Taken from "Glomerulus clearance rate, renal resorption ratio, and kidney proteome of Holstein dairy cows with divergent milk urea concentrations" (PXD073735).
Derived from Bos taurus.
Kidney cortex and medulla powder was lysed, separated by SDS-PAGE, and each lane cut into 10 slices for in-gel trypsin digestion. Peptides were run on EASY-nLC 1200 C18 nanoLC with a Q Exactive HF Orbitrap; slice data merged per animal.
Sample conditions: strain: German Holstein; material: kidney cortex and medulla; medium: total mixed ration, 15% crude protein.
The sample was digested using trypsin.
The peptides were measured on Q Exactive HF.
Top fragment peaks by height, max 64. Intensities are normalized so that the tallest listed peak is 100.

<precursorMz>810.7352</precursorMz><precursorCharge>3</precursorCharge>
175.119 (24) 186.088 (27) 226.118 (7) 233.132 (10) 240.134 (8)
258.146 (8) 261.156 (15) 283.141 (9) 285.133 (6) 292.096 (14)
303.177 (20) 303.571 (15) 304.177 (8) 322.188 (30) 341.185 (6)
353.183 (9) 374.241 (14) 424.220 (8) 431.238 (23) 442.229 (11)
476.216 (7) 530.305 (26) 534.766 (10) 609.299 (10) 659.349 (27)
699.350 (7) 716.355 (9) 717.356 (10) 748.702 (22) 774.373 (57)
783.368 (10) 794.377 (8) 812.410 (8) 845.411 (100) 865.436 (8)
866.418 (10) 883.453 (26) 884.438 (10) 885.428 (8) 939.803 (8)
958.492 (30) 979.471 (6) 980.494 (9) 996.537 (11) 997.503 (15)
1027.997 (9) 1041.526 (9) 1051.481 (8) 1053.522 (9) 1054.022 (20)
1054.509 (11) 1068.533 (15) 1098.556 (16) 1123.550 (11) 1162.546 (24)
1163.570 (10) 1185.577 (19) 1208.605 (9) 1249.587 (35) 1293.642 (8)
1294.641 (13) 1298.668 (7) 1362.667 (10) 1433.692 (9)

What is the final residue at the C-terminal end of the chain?
That is arginine (R).

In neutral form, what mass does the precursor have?
2429.184 Da, where the mass equals 3 times (m/z − 1.00728).

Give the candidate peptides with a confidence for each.
NAPSPAATSSLAISGM[Oxidation]IADEVQQR [0.99]

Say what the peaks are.
| m/z | ion |
|---|---|
| 175.119 | y1 |
| 186.088 | b2 |
| 240.134 | internal PAA |
| 258.146 | internal ISG |
| 283.141 | b3 |
| 292.096 | internal SGM[Oxidation] |
| 303.177 | y2 |
| 353.183 | internal APSP |
| 424.220 | internal PSPAA |
| 431.238 | y3 |
| 530.305 | y4 |
| 609.299 | b7 |
| 659.349 | y5 |
| 717.356 | y13²⁺ |
| 774.373 | y6 |
| 845.411 | y7 |
| 958.492 | y8 |
| 979.471 | b11-H2O |
| 997.503 | b11 |
| 1041.526 | y9-CH4SO |
| 1068.533 | b12 |
| 1098.556 | y10-CH4SO |
| 1162.546 | y10 |
| 1249.587 | y11 |
| 1298.668 | y12-CH4SO |
| 1362.667 | y12 |
| 1433.692 | y13 |

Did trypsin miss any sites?
No missed sites.

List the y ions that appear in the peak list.
y1, y2, y3, y4, y5, y6, y7, y8, y10, y11, y12 and y13.

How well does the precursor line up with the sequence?
Compared with the calculated m/z (810.7358), the error amounts to -0.8 ppm.

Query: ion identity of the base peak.
m/z: 845.411 | Ion: y7 | Description: the last 7 residues (ADEVQQR), charge 1+